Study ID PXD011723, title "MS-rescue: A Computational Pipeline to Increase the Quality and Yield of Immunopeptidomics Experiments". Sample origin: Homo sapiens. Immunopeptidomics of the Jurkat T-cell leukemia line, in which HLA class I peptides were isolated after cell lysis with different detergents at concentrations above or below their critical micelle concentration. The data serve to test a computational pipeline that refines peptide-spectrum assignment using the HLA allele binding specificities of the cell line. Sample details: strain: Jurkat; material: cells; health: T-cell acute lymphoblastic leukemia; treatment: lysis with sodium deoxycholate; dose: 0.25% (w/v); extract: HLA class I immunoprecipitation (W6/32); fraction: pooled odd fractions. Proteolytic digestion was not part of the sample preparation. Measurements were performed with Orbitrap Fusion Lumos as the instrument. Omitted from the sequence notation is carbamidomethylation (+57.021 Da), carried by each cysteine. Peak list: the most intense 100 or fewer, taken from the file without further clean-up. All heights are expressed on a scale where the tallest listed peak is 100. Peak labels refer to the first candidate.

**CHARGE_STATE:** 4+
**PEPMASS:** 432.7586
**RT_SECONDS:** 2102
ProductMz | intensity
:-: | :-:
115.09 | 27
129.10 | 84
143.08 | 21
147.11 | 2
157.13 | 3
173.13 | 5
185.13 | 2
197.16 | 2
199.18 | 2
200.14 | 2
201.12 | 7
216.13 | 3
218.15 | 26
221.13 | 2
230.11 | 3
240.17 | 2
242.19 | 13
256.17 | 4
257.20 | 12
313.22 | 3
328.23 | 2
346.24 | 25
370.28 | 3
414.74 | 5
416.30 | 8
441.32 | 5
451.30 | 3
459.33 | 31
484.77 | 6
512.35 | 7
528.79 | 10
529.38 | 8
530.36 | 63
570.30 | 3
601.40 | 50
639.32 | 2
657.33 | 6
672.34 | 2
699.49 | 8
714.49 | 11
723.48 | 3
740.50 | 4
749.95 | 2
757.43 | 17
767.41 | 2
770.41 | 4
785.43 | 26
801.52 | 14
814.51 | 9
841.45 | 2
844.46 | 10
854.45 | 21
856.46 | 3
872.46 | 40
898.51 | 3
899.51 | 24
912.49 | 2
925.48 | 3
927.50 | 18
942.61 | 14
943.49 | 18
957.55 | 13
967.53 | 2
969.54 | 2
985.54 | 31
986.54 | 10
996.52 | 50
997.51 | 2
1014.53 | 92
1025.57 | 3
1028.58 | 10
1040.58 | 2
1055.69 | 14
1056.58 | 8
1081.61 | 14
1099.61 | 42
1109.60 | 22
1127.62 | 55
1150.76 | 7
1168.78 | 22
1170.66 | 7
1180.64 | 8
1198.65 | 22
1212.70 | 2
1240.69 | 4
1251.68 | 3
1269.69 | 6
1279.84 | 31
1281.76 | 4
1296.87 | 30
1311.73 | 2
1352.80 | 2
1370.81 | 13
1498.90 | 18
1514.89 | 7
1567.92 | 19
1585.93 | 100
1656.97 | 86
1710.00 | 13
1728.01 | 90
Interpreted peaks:
ion	m/z
y15+	1585.93
b10+	1014.53
precursor+	1728.01
y16+	1656.97
y5+	530.36
b11+	1127.62
y6+	601.40
b10-H2O+	996.52
y4+	459.33
a2+	115.09
y2+	218.15
y3+	346.24
a9+	899.51
b12+	1198.65
b11-H2O+	1109.60
b2+	143.08
y15-H2O+	1567.92
b9+	927.50
y14+	1498.90
y8+	801.52
y13+	1370.81
KK internal	257.20
y7+	714.49
a10+	986.54
b12-H2O+	1180.64
a12+	1170.66
y2-NH3+	201.12
b13+	1269.69
y4-H2O+	441.32
LAA internal	256.17
LKK internal	370.28
SK internal	216.13
LA-CO internal	157.13
b13-H2O+	1251.68
b3+	230.11
ALK internal	313.22
LA internal	185.13
y14++	749.95
y2-H2O+	200.14
y13-H2O+	1352.80
y3-H2O+	328.23
Call: AASKERNGLSLAALKKA (confidence 99%)
Mods: none | Formula: C74H134N24O23 | Calculated mass: 1727.0054 Da | Precursor mass error: -0.0 ppm | Intensity explained: 61% | Bonds covered: 11 of 16 | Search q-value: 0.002 | Source protein: Histone H1.5 (H1-5, P16401) | Protein's organism: Homo sapiens
Likely interfering peptide: KLIKDGLIIRK [z=3] - y1+ 147.11, b2+ 242.19, y3+ 416.30, y4+ 529.38, y6+ 699.49, y7+ 814.51, y8+ 942.61, y9+ 1055.69, b10+ 1150.76, y10+ 1168.78